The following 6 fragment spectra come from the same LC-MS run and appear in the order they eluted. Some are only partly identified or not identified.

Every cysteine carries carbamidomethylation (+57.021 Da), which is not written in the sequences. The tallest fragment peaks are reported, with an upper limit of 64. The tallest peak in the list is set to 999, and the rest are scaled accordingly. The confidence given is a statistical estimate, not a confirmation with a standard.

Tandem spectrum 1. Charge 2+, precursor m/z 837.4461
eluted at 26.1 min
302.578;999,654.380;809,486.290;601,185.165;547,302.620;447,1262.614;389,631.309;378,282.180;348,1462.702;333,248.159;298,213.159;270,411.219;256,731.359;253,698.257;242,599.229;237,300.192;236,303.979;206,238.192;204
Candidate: VISIHQDKLNDYTK, 90%
Share of listed intensity explained: 37%
Backbone bonds with an ion: 5 of 13
Annotation:
185.165 a2
213.159 b2
248.159 y2
282.180 b3-H2O
300.192 b3
411.219 y3
631.309 y10 2+
731.359 y12 2+

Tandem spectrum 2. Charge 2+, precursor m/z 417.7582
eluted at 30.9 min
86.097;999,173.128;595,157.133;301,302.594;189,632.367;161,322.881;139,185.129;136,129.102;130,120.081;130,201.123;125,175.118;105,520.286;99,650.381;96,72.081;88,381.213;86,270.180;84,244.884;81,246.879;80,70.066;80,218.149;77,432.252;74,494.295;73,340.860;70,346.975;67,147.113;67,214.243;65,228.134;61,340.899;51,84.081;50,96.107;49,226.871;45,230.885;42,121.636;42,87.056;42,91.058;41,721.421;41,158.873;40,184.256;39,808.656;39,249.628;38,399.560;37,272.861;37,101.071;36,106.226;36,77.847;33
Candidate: LAGVLYAK, 99%
Share of listed intensity explained: 48%
Backbone bonds with an ion: 6 of 7
Annotation:
72.081 Imm-V
84.081 Imm-K-NH3
86.097 Imm-L/I
129.102 y1-H2O
147.113 y1
157.133 a2
185.129 b2
201.123 y2-NH3
218.149 y2
228.134 internal AGV
270.180 internal GVL
381.213 y3
494.295 y4
650.381 y6
721.421 y7

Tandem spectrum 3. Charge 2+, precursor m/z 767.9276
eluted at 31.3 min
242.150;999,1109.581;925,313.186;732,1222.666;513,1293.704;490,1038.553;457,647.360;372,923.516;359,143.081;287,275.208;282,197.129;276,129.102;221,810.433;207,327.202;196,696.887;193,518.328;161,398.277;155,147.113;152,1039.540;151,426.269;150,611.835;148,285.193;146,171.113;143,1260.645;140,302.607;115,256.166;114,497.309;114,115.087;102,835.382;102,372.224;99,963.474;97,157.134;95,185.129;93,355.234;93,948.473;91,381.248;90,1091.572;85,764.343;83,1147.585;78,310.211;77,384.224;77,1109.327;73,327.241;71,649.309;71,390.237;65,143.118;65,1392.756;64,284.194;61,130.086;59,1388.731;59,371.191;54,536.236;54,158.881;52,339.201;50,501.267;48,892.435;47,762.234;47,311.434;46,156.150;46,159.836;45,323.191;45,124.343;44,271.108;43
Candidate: AAVALADLYEKDKK, 99%
Share of listed intensity explained: 77%
Backbone bonds with an ion: 11 of 13
Annotation:
115.087 a2
129.102 y1-H2O
130.086 y1-NH3
143.081 b2
143.118 internal AV-CO
147.113 y1
157.134 internal AL-CO
171.113 internal AV
185.129 internal AL
242.150 b3
256.166 internal ALA
275.208 y2
284.194 internal VAL
285.193 a4
313.186 b4
355.234 internal AVAL
371.191 internal ALAD
372.224 y3-H2O
390.237 y3
398.277 a5
426.269 b5
497.309 b6
501.267 internal EKDK
518.328 y4
536.236 internal YEKD
611.835 y10 2+
696.887 y12 2+
810.433 y6
923.516 y7
1038.553 y8
1091.572 y9-H2O
1109.581 y9
1222.666 y10
1260.645 b12
1293.704 y11
1388.731 b13
1392.756 y12

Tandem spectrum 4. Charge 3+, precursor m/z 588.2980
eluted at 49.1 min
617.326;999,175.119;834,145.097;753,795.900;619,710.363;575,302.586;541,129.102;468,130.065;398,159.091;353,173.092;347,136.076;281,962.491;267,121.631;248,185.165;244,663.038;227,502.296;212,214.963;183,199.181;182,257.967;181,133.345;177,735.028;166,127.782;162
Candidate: TAGNWGPNATFRFPAR, 90%
Share of listed intensity explained: 53%
Backbone bonds with an ion: 4 of 15
Annotation:
145.097 a2
159.091 Imm-W
173.092 b2
175.119 y1
617.326 y11 2+
710.363 y12 2+
795.900 y14 2+

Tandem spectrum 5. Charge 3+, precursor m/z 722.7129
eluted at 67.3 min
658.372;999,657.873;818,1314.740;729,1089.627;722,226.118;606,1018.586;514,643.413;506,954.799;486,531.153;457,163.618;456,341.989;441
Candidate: ETTGYSVNPQALFDIQVKR, 60%
Annotation:
226.118 internal PQ
643.413 y5
657.873 y11 2+
658.372 y11 2+ iso1
1018.586 y8
1089.627 y9
1314.740 y11

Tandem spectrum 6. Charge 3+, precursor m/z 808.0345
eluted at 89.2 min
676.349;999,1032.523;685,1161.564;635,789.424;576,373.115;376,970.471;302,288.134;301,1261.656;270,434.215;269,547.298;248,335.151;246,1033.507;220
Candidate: TWEMELPCDVEGWIEIVCR, 90%
Share of listed intensity explained: 65%
Backbone bonds with an ion: 7 of 18
Annotation:
288.134 b2
335.151 y2
373.115 internal PCD
434.215 y3
547.298 y4
789.424 y6
1032.523 y8
1161.564 y9

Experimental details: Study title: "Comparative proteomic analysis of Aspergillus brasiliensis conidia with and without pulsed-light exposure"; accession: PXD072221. The biological material was derived from Aspergillus brasiliensis CBS 101740. Shotgun proteomics compared Aspergillus brasiliensis conidia exposed to a high-fluence pulsed-light treatment (xenon lamp) with untreated conidia, to assess molecular alterations such as oxidative damage. Four biological replicates per condition, label-free. Recorded for this sample: strain: CBS 101740; material: conidia; treatment: untreated control; dose: 0 J/cm2. Proteins were subjected to digestion with trypsin. MS/MS acquired on Q Exactive HF.